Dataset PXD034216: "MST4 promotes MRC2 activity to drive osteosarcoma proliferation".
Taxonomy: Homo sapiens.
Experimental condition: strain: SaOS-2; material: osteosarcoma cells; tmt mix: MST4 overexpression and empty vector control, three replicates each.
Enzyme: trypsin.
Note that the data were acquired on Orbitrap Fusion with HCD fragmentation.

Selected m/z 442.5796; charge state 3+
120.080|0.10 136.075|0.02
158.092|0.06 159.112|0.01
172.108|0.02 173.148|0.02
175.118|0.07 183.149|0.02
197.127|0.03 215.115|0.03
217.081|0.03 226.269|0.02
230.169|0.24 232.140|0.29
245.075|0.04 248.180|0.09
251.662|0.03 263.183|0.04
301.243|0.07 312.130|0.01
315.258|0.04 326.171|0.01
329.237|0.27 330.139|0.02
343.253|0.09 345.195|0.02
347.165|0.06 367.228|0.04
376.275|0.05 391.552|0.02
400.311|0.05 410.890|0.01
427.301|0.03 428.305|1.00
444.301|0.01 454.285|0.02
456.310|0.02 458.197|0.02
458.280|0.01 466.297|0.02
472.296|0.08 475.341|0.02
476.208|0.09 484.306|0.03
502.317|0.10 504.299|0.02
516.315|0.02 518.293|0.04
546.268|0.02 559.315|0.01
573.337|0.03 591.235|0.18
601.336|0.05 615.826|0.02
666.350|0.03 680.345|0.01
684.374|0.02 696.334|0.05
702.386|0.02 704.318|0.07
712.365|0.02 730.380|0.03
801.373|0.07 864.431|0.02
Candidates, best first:
1. (+229.16)-VVPPLDEDGR, 0.99
Elemental formula: C55[13C]4H97N14[15N]O19
Protein's organism: Homo sapiens
Measured neutral mass: 1324.717 Da
Fragment assignments:
158.09	y1-NH3
175.12	y1
197.13	VP internal
215.12	y2-NH3
217.08	DE-CO internal
230.17	intact tag
232.14	y2
245.08	DE internal
301.24	a1
326.17	PLD internal
329.24	b1
330.14	y3-NH3
347.17	y3
400.31	a2
428.31	b2
458.20	y4-H2O
476.21	y4
591.24	y5
704.32	y6
801.37	y7